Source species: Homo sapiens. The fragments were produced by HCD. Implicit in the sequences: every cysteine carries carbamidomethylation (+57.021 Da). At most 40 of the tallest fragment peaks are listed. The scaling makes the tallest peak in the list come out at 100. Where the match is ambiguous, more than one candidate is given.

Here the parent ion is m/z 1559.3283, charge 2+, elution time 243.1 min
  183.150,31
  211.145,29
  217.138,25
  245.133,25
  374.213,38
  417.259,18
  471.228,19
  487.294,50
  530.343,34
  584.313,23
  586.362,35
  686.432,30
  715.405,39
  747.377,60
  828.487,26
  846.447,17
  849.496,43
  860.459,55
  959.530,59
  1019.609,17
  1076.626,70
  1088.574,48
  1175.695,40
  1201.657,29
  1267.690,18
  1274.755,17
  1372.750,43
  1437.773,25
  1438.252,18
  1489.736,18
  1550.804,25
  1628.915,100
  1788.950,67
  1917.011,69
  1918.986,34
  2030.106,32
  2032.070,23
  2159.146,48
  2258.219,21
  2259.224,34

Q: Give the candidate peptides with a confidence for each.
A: LMEPIYLVEIQCPEQVVGGIYGVLNRK (firm)

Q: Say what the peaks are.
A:
183.15	internal-PI-CO
211.15	internal-PI
217.14	a2+
245.13	b2+
417.26	y3+
471.23	b4+
487.29	internal-PIYL
530.34	y4+
584.31	b5+
586.36	internal-PIYLV
686.43	y6+
715.41	internal-PIYLVE
747.38	b6+
849.50	y7+
860.46	b7+
959.53	b8+
1019.61	y9+
1076.63	y10+
1088.57	b9+
1175.70	y11+
1201.66	b10+
1267.69	y22++
1274.76	y12+
1372.75	y24++
1489.74	b12+
1628.92	y15+
1788.95	y16+
1917.01	y17+
2030.11	y18+
2159.15	y19+
2258.22	y20+
2259.22	y20+ isotope

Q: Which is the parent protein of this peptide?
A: Elongation factor 2 (EEF2, P13639), residues 740 to 766.

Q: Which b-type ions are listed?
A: b2, b4, b5, b6, b7, b8, b9, b10 and b12.

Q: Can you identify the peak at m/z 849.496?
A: At m/z 849.496: y7+, corresponding to the last 7 residues (YGVLNRK), charge 1+.